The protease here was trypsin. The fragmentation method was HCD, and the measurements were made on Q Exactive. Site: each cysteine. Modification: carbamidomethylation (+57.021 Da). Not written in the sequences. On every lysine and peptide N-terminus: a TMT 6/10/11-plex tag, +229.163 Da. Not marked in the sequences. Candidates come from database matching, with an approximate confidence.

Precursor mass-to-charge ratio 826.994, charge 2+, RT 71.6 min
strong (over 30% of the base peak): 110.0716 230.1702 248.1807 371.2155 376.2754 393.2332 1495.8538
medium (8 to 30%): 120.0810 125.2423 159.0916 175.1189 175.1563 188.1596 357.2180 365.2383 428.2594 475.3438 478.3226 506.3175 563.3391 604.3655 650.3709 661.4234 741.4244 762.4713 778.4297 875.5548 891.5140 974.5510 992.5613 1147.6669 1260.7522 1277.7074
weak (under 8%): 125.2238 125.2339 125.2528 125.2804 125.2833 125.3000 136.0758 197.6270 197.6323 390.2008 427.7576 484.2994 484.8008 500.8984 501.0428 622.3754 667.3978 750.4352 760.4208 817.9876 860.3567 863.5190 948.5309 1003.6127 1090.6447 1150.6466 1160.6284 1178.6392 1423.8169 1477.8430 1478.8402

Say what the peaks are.
376.2754 is y1 +K; 475.3438 is y2 +V; 661.4234 is y3 +W; 762.4713 is y4 +T; 875.5548 is y5 +L; 1003.6127 is y6 +Q; 1090.6447 is y7 +S; 1147.6669 is y8 +G; 1260.7522 is y9 +I; 393.2332 is b1 +Y; 506.3175 is b2 +I; 563.3391 is b3 +G; 650.3709 is b4 +S; 778.4297 is b5 +Q; 891.5140 is b6 +L; 992.5613 is b7 +T; 1178.6392 is b8 +W; 1277.7074 is b9 +V; 760.4208 is b5-H2O; 974.5510 is b7-H2O; 1160.6284 is b8-H2O; 365.2383 is a1; 478.3226 is a2; 622.3754 is a4; 750.4352 is a5; 863.5190 is a6; 1150.6466 is a8; 817.9876 is p-H2O²⁺; 136.0758 is imm. Y; 159.0916 is imm. W; 230.1702 is whole tag

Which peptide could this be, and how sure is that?
YIGSQLTWVK
Reliability: very high
Not ruled out: none

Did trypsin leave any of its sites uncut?
Zero missed sites.

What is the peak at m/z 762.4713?
m/z 762.4713 represents y4, namely the last 4 residues (TWVK), charge 1+.

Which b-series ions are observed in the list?
b1, b2, b3, b4, b5, b6, b7, b8 and b9.